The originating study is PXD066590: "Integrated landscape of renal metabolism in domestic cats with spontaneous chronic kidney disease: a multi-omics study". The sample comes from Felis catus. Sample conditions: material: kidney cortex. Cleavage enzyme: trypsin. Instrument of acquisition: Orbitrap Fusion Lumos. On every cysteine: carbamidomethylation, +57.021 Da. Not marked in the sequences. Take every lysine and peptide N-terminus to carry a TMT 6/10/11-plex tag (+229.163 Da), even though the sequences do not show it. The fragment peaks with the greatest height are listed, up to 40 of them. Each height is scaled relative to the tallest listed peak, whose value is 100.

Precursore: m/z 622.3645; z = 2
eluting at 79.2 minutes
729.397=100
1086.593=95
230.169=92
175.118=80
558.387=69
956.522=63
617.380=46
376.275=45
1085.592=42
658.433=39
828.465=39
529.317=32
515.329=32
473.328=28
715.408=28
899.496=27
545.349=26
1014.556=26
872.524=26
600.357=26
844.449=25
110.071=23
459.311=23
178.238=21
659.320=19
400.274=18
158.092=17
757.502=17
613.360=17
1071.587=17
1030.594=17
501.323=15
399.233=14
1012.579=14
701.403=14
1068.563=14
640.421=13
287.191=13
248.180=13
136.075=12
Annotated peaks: 175.118 y1 +R, 515.329 y5, 715.408 y7 +AE, 844.449 y8 +E, 287.191 b1 +G, 400.274 b2 +L, 529.317 b3 +E, 600.357 b4 +A, 729.397 b5 +E, 828.465 b6 +V, 899.496 b7 +A, 956.522 b8 +G, 158.092 y1-NH3, 399.233 y4-NH3, 501.323 a3, 701.403 a5, 613.360 p-H2O++, 230.169 whole tag
Top candidate: GLEAEVAGLR
Conf.: firm, 99%
Monoisotopic mass: 1242.7135 Da; Error: +0.8 ppm; Explained intensity: 50%; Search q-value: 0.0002; Protein match: Myosin heavy chain 14 (MYH14, A0ABI8A7B1); Location: 1308-1317; Protein's organism: Felis catus; Measured neutral mass: 1242.714 Da; Order not fixed by the main ion series: none